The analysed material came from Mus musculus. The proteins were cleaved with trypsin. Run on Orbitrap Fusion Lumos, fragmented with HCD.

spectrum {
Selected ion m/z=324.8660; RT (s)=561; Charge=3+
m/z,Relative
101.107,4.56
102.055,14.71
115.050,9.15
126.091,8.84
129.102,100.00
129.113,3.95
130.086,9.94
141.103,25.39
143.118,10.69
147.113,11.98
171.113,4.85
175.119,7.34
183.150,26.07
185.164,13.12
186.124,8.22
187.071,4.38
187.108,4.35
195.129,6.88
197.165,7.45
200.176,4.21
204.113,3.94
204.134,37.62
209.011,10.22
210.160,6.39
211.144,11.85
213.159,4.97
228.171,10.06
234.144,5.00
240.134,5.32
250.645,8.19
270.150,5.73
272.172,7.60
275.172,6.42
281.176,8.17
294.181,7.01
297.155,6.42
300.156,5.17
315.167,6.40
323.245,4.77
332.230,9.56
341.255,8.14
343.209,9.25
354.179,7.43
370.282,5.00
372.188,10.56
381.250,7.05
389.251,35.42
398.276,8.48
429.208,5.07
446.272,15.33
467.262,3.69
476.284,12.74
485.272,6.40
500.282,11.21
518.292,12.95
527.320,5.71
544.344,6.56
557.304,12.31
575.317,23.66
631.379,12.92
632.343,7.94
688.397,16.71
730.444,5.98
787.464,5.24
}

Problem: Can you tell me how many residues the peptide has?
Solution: 8 residues in total.

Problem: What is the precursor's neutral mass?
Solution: Using (m/z − 1.00728) × 3, the mass is 971.576 Da.

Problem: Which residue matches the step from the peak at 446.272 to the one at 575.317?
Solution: Observed 129.045, residue mass 129.043, matched to glutamate (E).

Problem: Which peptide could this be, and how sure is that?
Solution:
* KVLGEK(gg)GK (confidence 99%)

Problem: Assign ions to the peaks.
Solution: 147.113 -> y1, 204.134 -> y2, 446.272 -> y3, 575.317 -> y4, 632.343 -> y5, 228.171 -> b2, 341.255 -> b3, 398.276 -> b4, 527.320 -> b5, 129.102 -> y1-H2O, 130.086 -> y1-NH3, 186.124 -> y2-H2O, 187.108 -> y2-NH3, 557.304 -> y4-H2O, 210.160 -> b2-H2O, 211.144 -> b2-NH3, 323.245 -> b3-H2O, 381.250 -> b4-NH3, 101.107 -> a1, 200.176 -> a2, 370.282 -> a4, 300.156 -> LGE internal, 429.208 -> GEK(gg) internal, 102.055 -> imm E

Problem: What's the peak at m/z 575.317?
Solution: The peak at m/z 575.317 comes from y4, that is, the last 4 residues (EKGK), charge 1+.

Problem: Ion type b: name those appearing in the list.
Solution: b2, b3, b4 and b5.

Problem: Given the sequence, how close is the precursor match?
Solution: Computed m/z 324.8661, giving -0.2 ppm error.

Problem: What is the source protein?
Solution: Pyruvate kinase PKM (Pkm, P52480), residues 256 to 263.